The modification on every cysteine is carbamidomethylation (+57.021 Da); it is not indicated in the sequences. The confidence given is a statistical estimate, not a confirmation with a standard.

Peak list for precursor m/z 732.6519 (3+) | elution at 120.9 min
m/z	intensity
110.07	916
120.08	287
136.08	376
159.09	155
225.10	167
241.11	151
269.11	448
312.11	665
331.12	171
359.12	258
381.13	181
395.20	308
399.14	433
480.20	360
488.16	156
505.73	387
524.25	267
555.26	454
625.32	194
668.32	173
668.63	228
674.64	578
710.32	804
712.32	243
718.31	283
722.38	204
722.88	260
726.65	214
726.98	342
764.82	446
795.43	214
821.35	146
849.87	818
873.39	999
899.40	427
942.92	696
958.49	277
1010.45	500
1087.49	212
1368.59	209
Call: [+43.0058]-MHSVGICGSDVHYWEYGR, high, 99%
Molecular formula: C95H134N28O29S2
Monoisotopic mass: 2194.9313 Da
Error: +1.2 ppm
Intensity explained: 74%
Bond coverage: 12 of 17
From protein: Sorbitol dehydrogenase (SORD, Q00796)
Species: Homo sapiens
Measured neutral mass: 2194.934 Da
Stretches of unproven order: G5-I6, G8-D10, Y16-R18
Ion assignments: 873.39: y6; 110.07: Imm-H; 849.87: y14²⁺; 710.32: y5; 942.92: y16²⁺; 312.11: b2; 674.64: y17³⁺; 1010.45: y7; 555.26: y8²⁺; 764.82: y12²⁺; 399.14: b3; 899.40: y15²⁺; 505.73: y7²⁺; 136.08: Imm-Y; 480.20: b4-H2O; 726.98: precursor-NH3³⁺; 395.20: y3; 524.25: y4; 726.65: precursor-H2O³⁺; 1368.59: y11; 381.13: b3-H2O; 668.32: b6; 225.10: int. HS; 159.09: Imm-W

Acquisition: The sample comes from Homo sapiens. Sample details: material: FFPE prostate tissue; extract: whole cell protein extract; method: super-SILAC spike-in, SAX fractionation, Q Exactive. Protease for the digest: trypsin. MS2 fragmentation method: HCD.